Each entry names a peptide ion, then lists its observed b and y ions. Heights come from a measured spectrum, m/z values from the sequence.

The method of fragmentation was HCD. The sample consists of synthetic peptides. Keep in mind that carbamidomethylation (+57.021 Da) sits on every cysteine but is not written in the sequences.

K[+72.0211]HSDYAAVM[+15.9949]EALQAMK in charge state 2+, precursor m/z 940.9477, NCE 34
147.113 100 y1
349.190 39 y3
944.447 46 b8

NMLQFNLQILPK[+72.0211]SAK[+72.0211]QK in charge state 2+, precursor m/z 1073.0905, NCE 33
147.113 26 y1
246.091 47 b2
359.175 32 b3
475.287 12 y3
546.325 11 y4
633.357 27 y5
861.429 13 b7
930.525 100 y7
989.487 14 b8
1043.609 27 y8
1156.694 13 y9

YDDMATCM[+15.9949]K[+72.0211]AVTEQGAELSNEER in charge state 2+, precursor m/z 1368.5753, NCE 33
175.119 15 y1
279.098 6 b2
304.162 23 y2
394.124 39 b3
433.204 6 y3
547.247 20 y4
596.202 6 b5
634.279 41 y5
747.363 38 y6
876.406 29 y7
1004.464 53 y9
1132.523 33 y10
1261.566 27 y11
1362.613 100 y12
1461.682 40 y13
1532.719 41 y14
1732.835 8 y15

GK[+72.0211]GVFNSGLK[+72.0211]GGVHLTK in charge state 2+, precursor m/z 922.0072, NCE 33
147.113 17 y1
248.160 20 y2
258.145 62 b2
315.166 100 b3
361.245 14 y3
414.235 17 b4
498.303 31 y4
561.303 3 b5
597.372 6 y5
654.393 11 y6
675.346 3 b6
711.415 39 y7
911.531 27 y8
1024.615 11 y9
1081.636 40 y10
1168.668 36 y11
1282.711 36 y12
1429.780 52 y13
1528.848 3 y14
1585.870 19 y15

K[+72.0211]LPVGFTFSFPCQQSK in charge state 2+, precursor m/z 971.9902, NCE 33
147.113 100 y1
314.207 99 b2

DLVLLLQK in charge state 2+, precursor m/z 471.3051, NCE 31
147.113 38 y1
229.118 100 b2
275.171 17 y2
328.187 8 b3
388.255 29 y3
441.271 17 b4
501.340 23 y4
554.355 1 b5
614.424 71 y5
667.439 2 b6
713.492 67 y6

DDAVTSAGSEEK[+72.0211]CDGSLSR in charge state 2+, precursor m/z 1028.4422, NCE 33
175.119 77 y1
231.061 28 b2
302.098 100 b3
519.289 42 y5
634.315 25 y6

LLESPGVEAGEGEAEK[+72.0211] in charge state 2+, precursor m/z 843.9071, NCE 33
227.175 58 b2
356.218 21 b3
443.250 14 b4
605.278 53 y5
622.786 94 y12^2
734.320 88 y6
791.342 24 y7
862.379 33 y8
991.421 52 y9
1147.511 43 y11
1244.564 100 y12
1331.596 17 y13
1460.639 19 y14

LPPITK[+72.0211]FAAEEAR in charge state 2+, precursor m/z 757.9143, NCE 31
175.119 17 y1
211.144 31 b2
246.156 11 y2
308.197 9 b3
375.199 1 y3
421.281 1 b4
497.254 1 y8^2
504.241 1 y4
522.329 1 b5
547.777 1 y9^2
575.278 6 y5
635.340 1 b11^2
646.315 8 y6
652.846 12 y11^2
701.372 100 y12^2
722.445 2 b6
793.384 13 y7
869.513 1 b7
940.550 1 b8
993.500 8 y8
1094.548 18 y9
1140.630 1 b10
1207.632 5 y10
1269.672 2 b11
1304.684 58 y11
1401.737 1 y12

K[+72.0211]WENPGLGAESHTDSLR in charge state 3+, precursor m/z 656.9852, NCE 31
175.119 19 y1
288.203 1 y2
364.688 6 y6^2
375.235 20 y3
387.203 54 b2
392.685 2 b6^2
408.204 13 y7^2
449.227 2 b7^2
472.725 2 y8^2
477.738 1 b8^2
490.262 7 y4
513.256 1 b9^2
516.245 22 b3
536.755 13 y10^2
591.310 15 y5
593.297 11 y11^2
621.293 1 b11^2
621.807 11 y12^2
630.288 10 b4
670.334 100 y13^2
689.823 1 b12^2
727.341 12 b5
727.355 12 y14^2
728.369 15 y6
784.362 6 b6
791.876 13 y15^2
797.860 4 b14^2
815.401 28 y7
884.916 8 y16^2
897.446 1 b7
944.443 15 y8
954.468 4 b8
1015.480 10 y9
1072.502 38 y10
1154.548 1 b10
1185.586 13 y11
1241.580 1 b11
1242.607 8 y12
1339.660 9 y13
1453.703 1 y14
1582.746 1 y15
1594.713 1 b14